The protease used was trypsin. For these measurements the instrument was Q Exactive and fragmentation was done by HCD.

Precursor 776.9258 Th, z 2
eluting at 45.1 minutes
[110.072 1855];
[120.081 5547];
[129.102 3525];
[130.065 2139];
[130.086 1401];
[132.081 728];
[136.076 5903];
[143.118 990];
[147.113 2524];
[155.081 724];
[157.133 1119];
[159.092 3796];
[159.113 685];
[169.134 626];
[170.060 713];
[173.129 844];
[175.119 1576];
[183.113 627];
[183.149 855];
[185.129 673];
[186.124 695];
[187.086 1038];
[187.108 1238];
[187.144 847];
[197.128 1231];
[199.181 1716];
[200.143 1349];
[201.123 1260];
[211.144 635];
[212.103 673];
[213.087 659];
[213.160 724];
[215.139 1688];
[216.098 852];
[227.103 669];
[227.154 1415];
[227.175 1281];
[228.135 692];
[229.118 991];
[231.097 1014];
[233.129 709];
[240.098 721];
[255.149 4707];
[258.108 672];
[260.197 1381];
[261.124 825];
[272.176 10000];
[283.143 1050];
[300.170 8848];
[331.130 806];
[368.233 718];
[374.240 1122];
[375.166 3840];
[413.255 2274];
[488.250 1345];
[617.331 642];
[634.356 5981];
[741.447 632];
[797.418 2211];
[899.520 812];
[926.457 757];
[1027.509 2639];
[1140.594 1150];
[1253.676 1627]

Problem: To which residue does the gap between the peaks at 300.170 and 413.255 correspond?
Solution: Spacing 113.085 -> leucine or isoleucine (L/I), residue mass 113.084.

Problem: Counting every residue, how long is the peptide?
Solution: It has 12 residues.

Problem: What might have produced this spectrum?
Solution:
1) WLLLTEYPYNIK, very high, 99%

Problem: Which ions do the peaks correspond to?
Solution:
ion	m/z
y1-H2O	129.102
y1-NH3	130.086
immonium Y	136.076
y1	147.113
immonium W	159.092
LT-CO internal	187.144
LT-H2O internal	197.128
LL-CO internal	199.181
TE-H2O internal	213.087
LT internal	215.139
LL internal	227.175
NI internal	228.135
TE internal	231.097
YP-CO internal	233.129
y2	260.197
YP internal	261.124
a2	272.176
b2	300.170
y3	374.240
PYN internal	375.166
b3	413.255
PYNI internal	488.250
y5-NH3	617.331
y5	634.356
y6	797.418
y7	926.457
y8	1027.509
y9	1140.594
y10	1253.676

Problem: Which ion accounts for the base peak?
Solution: The peak at m/z 272.176 comes from a2, that is, the first 2 residues (WL), charge 1+, minus CO.

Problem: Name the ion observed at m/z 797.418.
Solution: The ion y6 accounts for m/z 797.418: the last 6 residues (YPYNIK), charge 1+.

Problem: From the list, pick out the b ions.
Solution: b2 and b3.